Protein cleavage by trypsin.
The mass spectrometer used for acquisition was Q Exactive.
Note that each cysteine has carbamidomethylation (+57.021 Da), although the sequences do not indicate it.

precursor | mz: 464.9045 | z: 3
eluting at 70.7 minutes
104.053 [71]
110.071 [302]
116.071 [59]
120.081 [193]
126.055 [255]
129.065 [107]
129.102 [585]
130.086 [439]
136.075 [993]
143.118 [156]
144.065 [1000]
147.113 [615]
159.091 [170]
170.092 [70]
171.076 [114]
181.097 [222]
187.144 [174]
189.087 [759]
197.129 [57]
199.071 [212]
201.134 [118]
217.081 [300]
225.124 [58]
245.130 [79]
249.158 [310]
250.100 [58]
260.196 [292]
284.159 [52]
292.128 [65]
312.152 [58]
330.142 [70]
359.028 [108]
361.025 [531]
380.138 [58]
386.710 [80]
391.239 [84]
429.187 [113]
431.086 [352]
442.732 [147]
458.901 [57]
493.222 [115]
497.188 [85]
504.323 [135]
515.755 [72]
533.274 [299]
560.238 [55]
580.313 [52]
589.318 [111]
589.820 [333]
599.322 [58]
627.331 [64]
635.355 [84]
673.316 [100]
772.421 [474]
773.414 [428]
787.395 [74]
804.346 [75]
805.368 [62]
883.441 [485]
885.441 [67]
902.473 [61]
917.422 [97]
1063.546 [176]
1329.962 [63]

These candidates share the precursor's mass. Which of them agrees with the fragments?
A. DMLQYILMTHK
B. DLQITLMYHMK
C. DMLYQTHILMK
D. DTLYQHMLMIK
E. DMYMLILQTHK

It is D, DTLYQHMLMIK.

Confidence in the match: confident
Peak assignments:
M immonium	104.053
H immonium	110.071
y1-H2O	129.102
y1-NH3	130.086
Y immonium	136.075
y1	147.113
a2	189.087
b2-H2O	199.071
b2	217.081
int(ML)	245.130
y2	260.196
int(YQ)	292.128
b3-H2O	312.152
y6++	386.710
y3	391.239
int(YQH)	429.187
precursor-H2O+++	458.901
b4	493.222
y4	504.323
y9-NH3++	580.313
y5	635.355
y6	772.421
y7-NH3	883.441
y8	1063.546